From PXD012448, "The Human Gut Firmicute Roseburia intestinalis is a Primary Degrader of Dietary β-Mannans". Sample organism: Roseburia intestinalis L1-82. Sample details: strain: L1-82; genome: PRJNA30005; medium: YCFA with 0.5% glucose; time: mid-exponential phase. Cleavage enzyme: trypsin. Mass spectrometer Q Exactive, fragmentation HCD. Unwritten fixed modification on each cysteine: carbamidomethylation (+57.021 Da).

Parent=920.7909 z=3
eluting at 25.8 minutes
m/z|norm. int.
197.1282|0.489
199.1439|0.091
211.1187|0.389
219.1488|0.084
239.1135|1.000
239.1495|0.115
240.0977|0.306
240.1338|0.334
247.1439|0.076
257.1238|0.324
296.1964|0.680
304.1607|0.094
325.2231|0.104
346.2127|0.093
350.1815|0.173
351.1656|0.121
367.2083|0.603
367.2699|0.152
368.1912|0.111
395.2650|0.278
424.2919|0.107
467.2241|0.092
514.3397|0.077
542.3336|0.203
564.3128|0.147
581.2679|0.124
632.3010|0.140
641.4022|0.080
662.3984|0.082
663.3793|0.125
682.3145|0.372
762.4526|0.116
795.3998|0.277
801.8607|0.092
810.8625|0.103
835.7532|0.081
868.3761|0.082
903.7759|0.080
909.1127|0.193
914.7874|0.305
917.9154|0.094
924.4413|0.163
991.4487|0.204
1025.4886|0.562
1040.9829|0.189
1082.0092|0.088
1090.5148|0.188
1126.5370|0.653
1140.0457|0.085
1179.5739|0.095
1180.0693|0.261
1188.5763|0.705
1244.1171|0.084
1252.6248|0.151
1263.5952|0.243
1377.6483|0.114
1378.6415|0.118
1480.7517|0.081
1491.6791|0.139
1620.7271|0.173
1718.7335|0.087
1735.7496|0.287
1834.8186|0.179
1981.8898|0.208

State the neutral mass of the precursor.
2759.351 Da, obtained as 3 × (m/z − 1.00728).

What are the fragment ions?
y2	304.1607
y3	467.2241
y4	581.2679
y5	682.3145
y6	795.3998
y7	924.4413
y8	1025.4886
y9	1126.5370
y10	1263.5952
y10(2+)	632.3010
y11	1377.6483
y12	1491.6791
y13	1620.7271
y13(2+)	810.8625
y14	1735.7496
y14(2+)	868.3761
y15	1834.8186
y15(2+)	917.9154
y16	1981.8898
y16(2+)	991.4487
y17(2+)	1040.9829
y18(2+)	1090.5148
y19(2+)	1140.0457
y20(2+)	1188.5763
y21(2+)	1252.6248
b2	257.1238
y13-18(2+)	801.8607
y14-17	1718.7335
y18-17(2+)	1082.0092
y20-18(2+)	1179.5739
y20-17(2+)	1180.0693
y21-17(2+)	1244.1171
b2-18	239.1135
b2-17	240.0977
b3-18	367.2083
b3-17	368.1912
b5-17	564.3128
b6-18	662.3984
b6-17	663.3793
b7-17	762.4526
b13-17	1480.7517
precursor-18(3+)	914.7874
internal-PV	197.1282
internal-VV	199.1439
internal-VF-28	219.1488
internal-VF	247.1439
internal-PVV	296.1964
internal-KPV	325.2231
internal-VVF	346.2127
internal-PVVV	395.2650
internal-KPVV	424.2919
internal-PVVVF	542.3336
internal-PVVVFV	641.4022
y11+i	1378.6415

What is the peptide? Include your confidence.
QQKPVVVFVDENNHTTEITNYER (prob. 99%)

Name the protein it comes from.
Aspartate 1-decarboxylase (panD, A0AAQ2UB08), residues 100 to 122.